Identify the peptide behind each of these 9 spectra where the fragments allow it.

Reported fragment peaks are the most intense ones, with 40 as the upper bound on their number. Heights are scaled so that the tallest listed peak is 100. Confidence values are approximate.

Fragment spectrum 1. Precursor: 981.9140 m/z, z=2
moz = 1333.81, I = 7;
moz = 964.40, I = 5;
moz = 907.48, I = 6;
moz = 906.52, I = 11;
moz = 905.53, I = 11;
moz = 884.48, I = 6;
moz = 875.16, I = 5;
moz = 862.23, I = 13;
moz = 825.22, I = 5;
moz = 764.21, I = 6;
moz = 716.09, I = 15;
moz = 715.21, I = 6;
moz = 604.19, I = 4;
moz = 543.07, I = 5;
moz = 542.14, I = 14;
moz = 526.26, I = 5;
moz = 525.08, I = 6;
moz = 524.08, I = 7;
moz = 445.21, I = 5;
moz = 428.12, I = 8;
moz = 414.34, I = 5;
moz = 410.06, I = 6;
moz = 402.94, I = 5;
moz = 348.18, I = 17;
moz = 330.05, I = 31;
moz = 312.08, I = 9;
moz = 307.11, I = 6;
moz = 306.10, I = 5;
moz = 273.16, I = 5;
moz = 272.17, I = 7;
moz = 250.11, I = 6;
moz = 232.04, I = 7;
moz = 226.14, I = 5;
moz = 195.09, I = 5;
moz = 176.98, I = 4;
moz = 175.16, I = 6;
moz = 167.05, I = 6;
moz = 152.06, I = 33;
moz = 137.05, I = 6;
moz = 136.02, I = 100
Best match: none found

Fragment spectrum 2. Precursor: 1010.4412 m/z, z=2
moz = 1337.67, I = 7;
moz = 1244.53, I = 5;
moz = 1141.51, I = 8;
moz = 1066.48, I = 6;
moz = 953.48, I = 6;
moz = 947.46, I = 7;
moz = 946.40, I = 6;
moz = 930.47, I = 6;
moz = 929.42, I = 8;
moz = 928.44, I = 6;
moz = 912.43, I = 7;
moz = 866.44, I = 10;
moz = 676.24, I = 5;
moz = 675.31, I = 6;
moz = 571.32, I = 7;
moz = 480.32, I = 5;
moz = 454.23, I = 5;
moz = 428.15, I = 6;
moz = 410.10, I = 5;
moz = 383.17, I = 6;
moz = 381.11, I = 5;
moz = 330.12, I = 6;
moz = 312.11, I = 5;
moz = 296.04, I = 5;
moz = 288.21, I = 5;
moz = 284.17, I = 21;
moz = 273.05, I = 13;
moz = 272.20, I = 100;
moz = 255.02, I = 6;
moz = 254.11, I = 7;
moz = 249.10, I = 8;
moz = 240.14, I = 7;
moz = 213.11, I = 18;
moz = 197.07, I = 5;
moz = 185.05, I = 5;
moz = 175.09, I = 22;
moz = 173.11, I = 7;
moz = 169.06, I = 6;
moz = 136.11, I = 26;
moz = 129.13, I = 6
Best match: not identified

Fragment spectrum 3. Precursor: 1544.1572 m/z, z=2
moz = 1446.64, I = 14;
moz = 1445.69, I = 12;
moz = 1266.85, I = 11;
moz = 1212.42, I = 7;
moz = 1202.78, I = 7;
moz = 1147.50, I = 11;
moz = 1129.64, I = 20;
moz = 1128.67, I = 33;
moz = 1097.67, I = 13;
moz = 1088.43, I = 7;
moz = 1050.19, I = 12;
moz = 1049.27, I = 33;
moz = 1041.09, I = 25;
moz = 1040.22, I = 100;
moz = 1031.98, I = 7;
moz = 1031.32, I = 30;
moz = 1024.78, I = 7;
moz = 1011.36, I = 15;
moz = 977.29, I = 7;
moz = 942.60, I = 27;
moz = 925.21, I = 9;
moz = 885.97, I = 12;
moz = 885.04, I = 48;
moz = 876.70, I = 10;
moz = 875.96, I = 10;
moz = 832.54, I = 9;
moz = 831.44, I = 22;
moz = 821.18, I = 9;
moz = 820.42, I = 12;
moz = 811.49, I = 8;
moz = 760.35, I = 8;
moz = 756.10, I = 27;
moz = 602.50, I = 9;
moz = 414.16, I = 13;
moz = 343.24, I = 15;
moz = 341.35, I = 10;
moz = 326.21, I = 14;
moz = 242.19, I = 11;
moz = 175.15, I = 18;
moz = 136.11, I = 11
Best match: none found

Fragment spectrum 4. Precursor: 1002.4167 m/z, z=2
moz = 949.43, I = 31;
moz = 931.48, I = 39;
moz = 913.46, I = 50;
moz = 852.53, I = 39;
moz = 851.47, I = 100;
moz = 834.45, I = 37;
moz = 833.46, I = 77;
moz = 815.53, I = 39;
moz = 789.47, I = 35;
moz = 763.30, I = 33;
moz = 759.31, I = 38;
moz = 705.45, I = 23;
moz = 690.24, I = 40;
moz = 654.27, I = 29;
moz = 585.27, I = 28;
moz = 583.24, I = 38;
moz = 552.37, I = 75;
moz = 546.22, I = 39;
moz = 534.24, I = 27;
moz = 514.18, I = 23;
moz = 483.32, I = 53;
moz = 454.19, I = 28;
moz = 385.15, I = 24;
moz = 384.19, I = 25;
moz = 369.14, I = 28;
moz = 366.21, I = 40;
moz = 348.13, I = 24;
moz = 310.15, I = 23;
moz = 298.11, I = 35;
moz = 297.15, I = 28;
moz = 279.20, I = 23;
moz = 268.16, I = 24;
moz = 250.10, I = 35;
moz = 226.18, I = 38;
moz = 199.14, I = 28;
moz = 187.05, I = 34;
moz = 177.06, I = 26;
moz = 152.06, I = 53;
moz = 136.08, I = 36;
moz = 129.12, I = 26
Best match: unknown

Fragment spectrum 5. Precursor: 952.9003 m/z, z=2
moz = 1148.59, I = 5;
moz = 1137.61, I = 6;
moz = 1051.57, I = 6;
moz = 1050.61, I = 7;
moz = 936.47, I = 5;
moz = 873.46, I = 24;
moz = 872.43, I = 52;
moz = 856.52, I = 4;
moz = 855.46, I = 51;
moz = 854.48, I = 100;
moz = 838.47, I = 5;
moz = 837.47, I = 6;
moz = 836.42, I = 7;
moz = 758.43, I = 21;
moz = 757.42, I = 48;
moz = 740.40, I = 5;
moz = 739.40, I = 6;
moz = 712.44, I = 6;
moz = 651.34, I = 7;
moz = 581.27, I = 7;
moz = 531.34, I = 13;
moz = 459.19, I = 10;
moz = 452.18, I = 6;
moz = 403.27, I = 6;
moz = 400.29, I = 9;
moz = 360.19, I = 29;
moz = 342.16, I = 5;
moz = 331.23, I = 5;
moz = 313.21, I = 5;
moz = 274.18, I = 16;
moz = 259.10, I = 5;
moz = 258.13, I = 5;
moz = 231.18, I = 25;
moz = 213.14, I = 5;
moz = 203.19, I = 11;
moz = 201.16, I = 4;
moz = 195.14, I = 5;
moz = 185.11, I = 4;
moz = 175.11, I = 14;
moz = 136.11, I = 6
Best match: unknown

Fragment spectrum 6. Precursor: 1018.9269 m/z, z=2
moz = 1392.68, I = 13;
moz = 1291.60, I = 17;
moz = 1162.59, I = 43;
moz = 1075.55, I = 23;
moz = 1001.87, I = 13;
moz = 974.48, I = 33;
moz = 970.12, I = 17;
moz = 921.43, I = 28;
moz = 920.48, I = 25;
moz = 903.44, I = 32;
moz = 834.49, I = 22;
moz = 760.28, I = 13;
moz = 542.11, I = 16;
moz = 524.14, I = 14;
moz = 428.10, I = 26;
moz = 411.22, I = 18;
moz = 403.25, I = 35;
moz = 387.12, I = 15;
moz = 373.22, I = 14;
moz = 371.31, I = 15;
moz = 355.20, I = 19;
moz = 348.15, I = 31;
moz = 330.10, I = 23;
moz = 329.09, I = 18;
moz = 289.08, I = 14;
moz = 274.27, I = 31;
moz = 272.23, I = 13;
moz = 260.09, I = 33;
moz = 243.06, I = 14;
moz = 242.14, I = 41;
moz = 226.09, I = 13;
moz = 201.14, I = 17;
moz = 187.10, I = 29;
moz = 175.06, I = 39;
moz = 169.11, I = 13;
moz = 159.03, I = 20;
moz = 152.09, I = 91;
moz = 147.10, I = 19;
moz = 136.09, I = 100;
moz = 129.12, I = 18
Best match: SATLSSTESTAS[Phospho]GMQDEVR
Probability: 0.60
Close rivals: SATLSSTEST[Phospho]ASGMQDEVR, 0.30; SATLSSTES[Phospho]TASGMQDEVR, 0.05
Protein match: A-kinase anchor protein 12 (Akap12, Q9WTQ5) | Taxon: Mus musculus
Peaks accounted for, assuming the first:
175.06	y1+
274.27	y2+
403.25	y3+
834.49	y7+
159.03	b2+
260.09	b3+
373.22	b4+
903.44	y8-H3PO4+
974.48	y9-H3PO4+
1075.55	y10-H3PO4+
1291.60	y12-H3PO4+
1392.68	y13-H3PO4+
242.14	b3-H2O+
355.20	b4-H2O+
760.28	y6-NH3+ or b8-NH3+
1162.59	y11-H3PO4+ or b13-H3PO4+
970.12	p-H3PO4++

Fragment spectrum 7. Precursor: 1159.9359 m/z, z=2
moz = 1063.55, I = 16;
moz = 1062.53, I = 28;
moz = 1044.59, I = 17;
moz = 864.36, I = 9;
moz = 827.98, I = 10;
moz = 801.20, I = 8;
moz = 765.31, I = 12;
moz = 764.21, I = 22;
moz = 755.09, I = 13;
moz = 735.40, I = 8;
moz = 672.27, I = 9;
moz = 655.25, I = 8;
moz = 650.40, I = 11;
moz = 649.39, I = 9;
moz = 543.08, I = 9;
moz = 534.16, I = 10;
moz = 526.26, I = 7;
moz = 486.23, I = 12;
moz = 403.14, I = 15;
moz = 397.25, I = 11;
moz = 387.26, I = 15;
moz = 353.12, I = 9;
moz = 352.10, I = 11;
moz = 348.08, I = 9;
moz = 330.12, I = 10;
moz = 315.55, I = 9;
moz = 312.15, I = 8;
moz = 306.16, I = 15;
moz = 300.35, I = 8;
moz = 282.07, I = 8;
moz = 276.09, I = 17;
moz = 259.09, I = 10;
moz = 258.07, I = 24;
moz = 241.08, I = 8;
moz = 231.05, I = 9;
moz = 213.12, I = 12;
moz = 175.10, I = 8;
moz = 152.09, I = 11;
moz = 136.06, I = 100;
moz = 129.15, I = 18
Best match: DDS[Phospho]NEEENKDSLVDDEEEK
Probability: 0.95
Calculated mass: 2317.8595 Da | Precursor error: -1.0 ppm | Intensity explained: 28% | Protein match: Thioredoxin-related transmembrane protein 4 (Tmx4, Q8C0L0) | Taxon: Mus musculus
Peaks accounted for:
276.09	y2+
534.16	y4+
649.39	y5+
764.21	y6+
231.05	b2+
129.15	y1-H2O+
258.07	y2-H2O+
213.12	b2-H2O+
543.08	b5-H3PO4+
801.20	b7-H3PO4+
672.27	b6-H3PO4+ or b11++
765.31	y6+ isotope

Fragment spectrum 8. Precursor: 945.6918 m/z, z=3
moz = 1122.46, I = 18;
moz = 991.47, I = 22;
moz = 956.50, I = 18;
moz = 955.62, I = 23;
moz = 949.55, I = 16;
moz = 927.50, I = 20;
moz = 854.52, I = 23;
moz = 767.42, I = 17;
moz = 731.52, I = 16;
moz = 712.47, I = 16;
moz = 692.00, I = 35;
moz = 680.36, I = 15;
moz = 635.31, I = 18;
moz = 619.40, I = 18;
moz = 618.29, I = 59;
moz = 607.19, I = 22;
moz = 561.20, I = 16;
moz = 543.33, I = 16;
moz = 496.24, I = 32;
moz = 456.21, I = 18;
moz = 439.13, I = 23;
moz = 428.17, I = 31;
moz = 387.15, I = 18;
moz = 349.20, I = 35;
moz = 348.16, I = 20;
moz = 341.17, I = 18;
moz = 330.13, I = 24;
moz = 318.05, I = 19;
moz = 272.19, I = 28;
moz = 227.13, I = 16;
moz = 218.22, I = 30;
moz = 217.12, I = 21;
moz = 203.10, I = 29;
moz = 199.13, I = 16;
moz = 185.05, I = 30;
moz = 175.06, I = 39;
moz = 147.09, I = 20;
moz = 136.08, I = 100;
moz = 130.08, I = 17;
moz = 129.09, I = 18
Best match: no reliable match

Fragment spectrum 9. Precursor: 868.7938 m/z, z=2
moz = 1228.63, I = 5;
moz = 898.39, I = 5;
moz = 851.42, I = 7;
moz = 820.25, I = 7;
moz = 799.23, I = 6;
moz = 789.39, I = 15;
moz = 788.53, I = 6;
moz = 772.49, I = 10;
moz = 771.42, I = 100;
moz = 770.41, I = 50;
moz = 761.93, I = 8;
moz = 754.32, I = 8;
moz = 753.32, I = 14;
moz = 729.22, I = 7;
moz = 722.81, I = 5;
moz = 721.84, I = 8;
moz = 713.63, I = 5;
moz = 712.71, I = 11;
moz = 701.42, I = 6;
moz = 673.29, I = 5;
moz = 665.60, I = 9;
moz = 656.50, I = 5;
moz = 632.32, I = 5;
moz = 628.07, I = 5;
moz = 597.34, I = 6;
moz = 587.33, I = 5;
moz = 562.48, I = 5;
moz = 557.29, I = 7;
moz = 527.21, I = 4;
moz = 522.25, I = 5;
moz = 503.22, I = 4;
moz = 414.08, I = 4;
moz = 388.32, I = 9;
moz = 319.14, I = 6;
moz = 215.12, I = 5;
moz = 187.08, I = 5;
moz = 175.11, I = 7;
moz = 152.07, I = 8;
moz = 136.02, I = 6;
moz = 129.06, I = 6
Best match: ITDS[Phospho]QKSS[Phospho]EDS[Phospho]GSR
Probability: 0.45
Close rivals: ITDSQKS[Phospho]S[Phospho]EDS[Phospho]GSR, 0.25; ITDS[Phospho]QKS[Phospho]SEDS[Phospho]GSR, 0.15; ITDS[Phospho]QKSS[Phospho]EDSGS[Phospho]R, 0.05
Protein match: Rho GTPase-activating protein 21 (Arhgap21, Q6DFV3) | Taxon: Mus musculus
Peaks accounted for, assuming the first:
175.11	y1+
319.14	y3+
761.93	y12++
215.12	b2+
753.32	b6+
388.32	y4-H3PO4+
503.22	y5-H3PO4+
632.32	y6-H3PO4+
799.23	y7-H3PO4+
712.71	y12-H3PO4++
527.21	b5-H3PO4+
187.08	a2+
597.34	a5+
754.32	b6+ isotope

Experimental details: Source organism: Mus musculus. The spectra were recorded on Orbitrap Fusion Lumos. Fragment m/z values are accurate only to about 0.5.